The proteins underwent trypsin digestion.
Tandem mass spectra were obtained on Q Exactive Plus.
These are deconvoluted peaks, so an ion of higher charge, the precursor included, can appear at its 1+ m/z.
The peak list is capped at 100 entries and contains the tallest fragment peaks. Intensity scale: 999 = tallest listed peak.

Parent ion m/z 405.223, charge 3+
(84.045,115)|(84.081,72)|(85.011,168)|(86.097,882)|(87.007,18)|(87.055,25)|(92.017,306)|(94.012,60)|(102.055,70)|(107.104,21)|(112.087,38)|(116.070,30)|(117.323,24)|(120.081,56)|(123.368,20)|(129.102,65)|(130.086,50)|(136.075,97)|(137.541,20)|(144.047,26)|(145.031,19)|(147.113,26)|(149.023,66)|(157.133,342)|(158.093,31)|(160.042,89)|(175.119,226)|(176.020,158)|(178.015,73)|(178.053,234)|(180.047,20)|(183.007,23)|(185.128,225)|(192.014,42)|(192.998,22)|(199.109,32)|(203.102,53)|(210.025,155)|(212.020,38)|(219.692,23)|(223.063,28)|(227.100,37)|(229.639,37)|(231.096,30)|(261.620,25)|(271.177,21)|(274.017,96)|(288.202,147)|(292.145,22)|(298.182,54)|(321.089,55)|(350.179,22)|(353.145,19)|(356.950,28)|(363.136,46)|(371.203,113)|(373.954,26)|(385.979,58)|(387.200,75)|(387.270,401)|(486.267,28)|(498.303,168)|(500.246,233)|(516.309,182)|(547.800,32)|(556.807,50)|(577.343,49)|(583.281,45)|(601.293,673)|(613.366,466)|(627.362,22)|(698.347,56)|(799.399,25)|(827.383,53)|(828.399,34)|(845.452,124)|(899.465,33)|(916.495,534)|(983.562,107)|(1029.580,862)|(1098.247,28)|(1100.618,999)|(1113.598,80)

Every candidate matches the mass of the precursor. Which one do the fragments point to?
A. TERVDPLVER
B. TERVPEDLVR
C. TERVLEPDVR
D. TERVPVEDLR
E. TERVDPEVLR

Choose E, TERVDPEVLR.

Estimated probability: 0.99
Identified fragments: 84.045 = imm. E-H2O | 86.097 = imm. L/I | 102.055 = imm. E | 112.087 = imm. R-NH3 | 158.093 = y1-NH3 | 175.119 = y1 | 203.102 = a2 | 231.096 = b2 | 271.177 = y2-NH3 | 288.202 = y2 | 292.145 = b5-H2O++ | 298.182 = y5-H2O++ | 371.203 = int(RVD) | 387.200 = b3 | 387.270 = y3 | 486.267 = b4 | 498.303 = y4-H2O | 500.246 = int(ERVD) | 516.309 = y4 | 547.800 = y9-H2O++ | 556.807 = y9++ | 583.281 = b5-H2O | 601.293 = b5 | 613.366 = y5 | 698.347 = b6 | 799.399 = a7 | 827.383 = b7 | 983.562 = y8